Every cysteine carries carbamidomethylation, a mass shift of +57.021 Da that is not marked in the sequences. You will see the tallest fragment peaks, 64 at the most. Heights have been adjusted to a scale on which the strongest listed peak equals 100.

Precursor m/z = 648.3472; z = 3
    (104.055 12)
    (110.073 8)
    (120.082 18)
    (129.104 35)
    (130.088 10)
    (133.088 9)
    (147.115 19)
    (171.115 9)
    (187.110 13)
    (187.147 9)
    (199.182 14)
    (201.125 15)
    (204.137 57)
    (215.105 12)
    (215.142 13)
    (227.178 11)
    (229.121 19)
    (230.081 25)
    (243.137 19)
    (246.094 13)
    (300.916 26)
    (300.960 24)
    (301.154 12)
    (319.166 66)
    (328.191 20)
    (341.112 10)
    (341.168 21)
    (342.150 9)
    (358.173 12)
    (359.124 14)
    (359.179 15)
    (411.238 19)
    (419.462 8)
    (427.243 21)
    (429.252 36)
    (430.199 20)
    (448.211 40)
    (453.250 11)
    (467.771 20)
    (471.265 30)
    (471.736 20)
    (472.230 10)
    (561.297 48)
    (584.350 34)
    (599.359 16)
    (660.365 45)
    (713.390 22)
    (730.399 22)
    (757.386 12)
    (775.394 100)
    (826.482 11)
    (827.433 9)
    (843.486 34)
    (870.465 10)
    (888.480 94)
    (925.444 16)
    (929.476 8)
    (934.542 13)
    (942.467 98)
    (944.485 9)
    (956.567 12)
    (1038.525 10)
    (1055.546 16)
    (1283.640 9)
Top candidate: DNKLIENDIIDVLEN(+0.98)GK
Estimated probability: 99%
Molecular formula: C83H139N21O32
Calculated monoisotopic mass: 1941.9895 Da
Matched intensity: 71%
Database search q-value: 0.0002
Source protein: ATP-dependent 6-phosphofructokinase (pfkA, A0A2R8A0G9)
Location: 288-304
Protein's organism: Carnobacterium divergens
Neutral mass: 1942.020 Da
Peak identities:
y7+: 775.394
b8+: 942.467
y8+: 888.480
y3+: 319.166
y2+: 204.137
y5+: 561.297
y6+: 660.365
y4+: 448.211
y1-H2O+: 129.104
b5+: 584.350
b4+: 471.265
b2+: 230.081
b6+: 713.390
internal IDV: 328.191
b8++: 471.736
y4-H2O+: 430.199
y1+: 147.115
internal IE: 243.137
internal DI: 229.121
b8-NH3+: 925.444
b9+: 1055.546
internal DI-CO: 201.125
internal LI-CO: 199.182
internal END: 359.124
internal IE-CO: 215.142
y2-NH3+: 187.110
internal DV: 215.105
b3+: 358.173
y7-H2O+: 757.386
y3-H2O+: 301.154
b4-H2O+: 453.250
internal LI: 227.178
y8-H2O+: 870.465
b9-NH3+: 1038.525
y1-NH3+: 130.088
internal END-H2O: 341.112
b7+: 827.433

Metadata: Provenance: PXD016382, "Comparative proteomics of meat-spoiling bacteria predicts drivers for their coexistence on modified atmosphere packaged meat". Sample conditions: material: bacterial cells; medium: meat simulation medium; time: exponential growth phase. Digested with trypsin. Fragment spectra were generated by HCD and measured on Q Exactive HF-X.